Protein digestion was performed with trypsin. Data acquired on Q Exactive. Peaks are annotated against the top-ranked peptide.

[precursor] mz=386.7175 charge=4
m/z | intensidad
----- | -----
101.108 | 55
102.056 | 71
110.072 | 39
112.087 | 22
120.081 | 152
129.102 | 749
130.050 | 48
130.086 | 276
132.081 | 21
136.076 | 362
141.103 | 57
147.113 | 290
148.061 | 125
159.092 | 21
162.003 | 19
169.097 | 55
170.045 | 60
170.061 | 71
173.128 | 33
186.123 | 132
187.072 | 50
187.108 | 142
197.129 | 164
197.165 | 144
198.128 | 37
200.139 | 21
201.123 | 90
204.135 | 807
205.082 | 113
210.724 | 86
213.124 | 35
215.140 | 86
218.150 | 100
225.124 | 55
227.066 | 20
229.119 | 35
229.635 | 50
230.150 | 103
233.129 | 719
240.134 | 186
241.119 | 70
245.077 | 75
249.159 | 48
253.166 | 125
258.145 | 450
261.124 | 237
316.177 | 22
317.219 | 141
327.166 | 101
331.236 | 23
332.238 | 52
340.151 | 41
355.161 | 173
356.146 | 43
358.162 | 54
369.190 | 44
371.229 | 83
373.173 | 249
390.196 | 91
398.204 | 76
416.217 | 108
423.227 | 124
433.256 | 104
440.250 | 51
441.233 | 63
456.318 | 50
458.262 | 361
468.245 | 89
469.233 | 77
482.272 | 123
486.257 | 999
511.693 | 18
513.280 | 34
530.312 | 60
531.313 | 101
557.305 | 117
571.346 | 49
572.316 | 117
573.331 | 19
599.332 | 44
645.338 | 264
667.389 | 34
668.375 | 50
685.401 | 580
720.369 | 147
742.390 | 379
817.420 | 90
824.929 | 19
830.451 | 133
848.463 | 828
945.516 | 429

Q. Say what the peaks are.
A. 147.113 -> y1; 204.135 -> y2; 416.217 -> y4; 572.316 -> y5; 685.401 -> y6; 848.463 -> y7; 945.516 -> y8; 258.145 -> b2; 373.173 -> b3; 486.257 -> b4; 129.102 -> y1-H2O; 130.086 -> y1-NH3; 186.123 -> y2-H2O; 187.108 -> y2-NH3; 398.204 -> y4-H2O; 667.389 -> y6-H2O; 668.375 -> y6-NH3; 830.451 -> y7-H2O; 240.134 -> b2-H2O; 241.119 -> b2-NH3; 355.161 -> b3-H2O; 356.146 -> b3-NH3; 468.245 -> b4-H2O; 469.233 -> b4-NH3; 101.108 -> a1; 230.150 -> a2; 458.262 -> a4; 201.123 -> int DI-CO; 227.066 -> int ED-H2O; 229.119 -> int DI; 233.129 -> int PY-CO; 245.077 -> int ED; 261.124 -> int PY; 340.151 -> int EDI-H2O; 358.162 -> int EDI; 369.190 -> int RPD; 433.256 -> int YLR; 482.272 -> int LRPD; 530.312 -> int PYLR; 742.390 -> int PYLRPD; 102.056 -> E immonium; 112.087 -> R-NH3 immonium; 136.076 -> Y immonium

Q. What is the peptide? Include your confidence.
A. KEDILPYLRPDGK
Estimated probability: 99%
Alternative assignments: none

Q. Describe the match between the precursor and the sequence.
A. m/z calculated: 386.7174. Resulting error: +0.2 ppm.